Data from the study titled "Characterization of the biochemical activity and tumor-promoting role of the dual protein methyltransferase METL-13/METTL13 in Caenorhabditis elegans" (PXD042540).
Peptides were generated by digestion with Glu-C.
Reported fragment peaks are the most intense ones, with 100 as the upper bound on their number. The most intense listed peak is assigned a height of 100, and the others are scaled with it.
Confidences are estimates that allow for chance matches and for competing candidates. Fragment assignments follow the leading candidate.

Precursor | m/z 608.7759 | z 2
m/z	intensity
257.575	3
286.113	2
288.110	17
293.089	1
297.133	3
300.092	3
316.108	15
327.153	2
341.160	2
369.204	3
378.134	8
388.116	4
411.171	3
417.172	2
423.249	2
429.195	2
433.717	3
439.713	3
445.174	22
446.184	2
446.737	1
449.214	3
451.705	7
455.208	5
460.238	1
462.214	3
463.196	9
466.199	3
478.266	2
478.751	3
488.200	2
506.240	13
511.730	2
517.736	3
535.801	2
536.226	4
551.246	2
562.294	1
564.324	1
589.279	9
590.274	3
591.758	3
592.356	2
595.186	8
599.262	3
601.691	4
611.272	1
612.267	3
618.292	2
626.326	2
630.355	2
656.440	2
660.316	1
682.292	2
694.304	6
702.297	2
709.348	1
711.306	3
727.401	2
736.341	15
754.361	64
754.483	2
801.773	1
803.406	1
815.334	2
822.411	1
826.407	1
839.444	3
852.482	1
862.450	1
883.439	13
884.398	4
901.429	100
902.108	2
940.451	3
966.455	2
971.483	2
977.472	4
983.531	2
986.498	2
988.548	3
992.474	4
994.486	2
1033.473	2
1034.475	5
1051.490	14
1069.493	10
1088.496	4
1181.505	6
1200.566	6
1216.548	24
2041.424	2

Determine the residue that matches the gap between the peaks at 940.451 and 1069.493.
Gap of 129.042 observed, consistent with residue mass 129.043 for glutamate (E).

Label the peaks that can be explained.
y4	506.240
y6 +FT	754.361
y7 +F	901.429
b3 +EWF	463.196
b5 +FT	711.306
b7 +KT	940.451
b8 +E	1069.493
y5-H2O	589.279
y5-NH3	590.274
y6-H2O	736.341
y7-NH3	884.398
b7-NH3 2+	462.214
b8-H2O	1051.490
parent	1216.548
internal-TKTE	460.238
internal-FTKT	478.266

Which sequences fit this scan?
EWFFTKTEE
P(correct): 0.99

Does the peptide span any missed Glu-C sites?
2, on the C-terminal side of E1 and E8.

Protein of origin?
Keratin, type I cytoskeletal 14 (KRT14, P02533, Homo sapiens), residues 304 to 312.